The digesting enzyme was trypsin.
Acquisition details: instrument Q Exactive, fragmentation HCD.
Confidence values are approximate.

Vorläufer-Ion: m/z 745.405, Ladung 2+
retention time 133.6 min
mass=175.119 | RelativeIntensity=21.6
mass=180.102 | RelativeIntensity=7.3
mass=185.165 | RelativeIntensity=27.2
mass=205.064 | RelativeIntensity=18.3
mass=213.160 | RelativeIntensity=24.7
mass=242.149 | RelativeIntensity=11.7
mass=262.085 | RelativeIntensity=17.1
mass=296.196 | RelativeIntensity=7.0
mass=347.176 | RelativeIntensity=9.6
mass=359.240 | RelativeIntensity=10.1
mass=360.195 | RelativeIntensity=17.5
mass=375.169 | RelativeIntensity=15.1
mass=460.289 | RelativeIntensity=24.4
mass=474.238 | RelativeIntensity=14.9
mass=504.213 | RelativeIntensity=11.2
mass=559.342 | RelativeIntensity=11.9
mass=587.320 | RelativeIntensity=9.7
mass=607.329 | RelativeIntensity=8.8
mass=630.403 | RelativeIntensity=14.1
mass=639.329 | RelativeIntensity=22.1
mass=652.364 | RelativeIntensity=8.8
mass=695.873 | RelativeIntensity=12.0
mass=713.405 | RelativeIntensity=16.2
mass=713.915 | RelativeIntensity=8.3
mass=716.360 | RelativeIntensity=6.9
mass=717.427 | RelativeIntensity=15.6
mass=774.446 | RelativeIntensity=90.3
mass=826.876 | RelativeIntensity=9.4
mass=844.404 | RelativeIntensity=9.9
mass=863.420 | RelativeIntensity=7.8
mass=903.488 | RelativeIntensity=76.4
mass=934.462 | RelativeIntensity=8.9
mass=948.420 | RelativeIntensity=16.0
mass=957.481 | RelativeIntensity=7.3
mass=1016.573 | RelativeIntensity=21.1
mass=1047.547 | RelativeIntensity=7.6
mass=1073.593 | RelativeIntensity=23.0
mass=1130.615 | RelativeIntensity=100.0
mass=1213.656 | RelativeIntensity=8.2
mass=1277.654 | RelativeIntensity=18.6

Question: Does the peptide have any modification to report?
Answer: Yes. Modification list: oxidation on M3.

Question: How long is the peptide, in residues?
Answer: It has 15 residues.

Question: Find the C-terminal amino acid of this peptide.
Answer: R = arginine.

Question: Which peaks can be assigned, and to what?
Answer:
* 175.119 = y1
* 185.165 = a2
* 205.064 = int M[Oxidation]G
* 213.160 = b2
* 262.085 = int M[Oxidation]GG
* 296.196 = b3-CH4SO
* 359.240 = y3
* 360.195 = b3
* 375.169 = int LM[Oxidation]GG
* 460.289 = y4
* 474.238 = b5
* 587.320 = b6
* 607.329 = y13-CH4SO++
* 639.329 = y13++
* 652.364 = b7-CH4SO
* 695.873 = y14++
* 713.405 = prec-CH4SO++
* 716.360 = b7
* 717.427 = y7
* 774.446 = y8
* 903.488 = y9
* 1016.573 = y10
* 1073.593 = y11
* 1130.615 = y12
* 1213.656 = y13-CH4SO
* 1277.654 = y13

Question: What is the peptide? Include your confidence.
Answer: VLM[Oxidation]GGLEGSAVTAIR (99%)

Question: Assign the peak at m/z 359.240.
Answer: The signal at m/z 359.240 is annotated y3: the last 3 residues (AIR), charge 1+.

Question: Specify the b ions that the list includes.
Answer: b2, b3, b5, b6 and b7.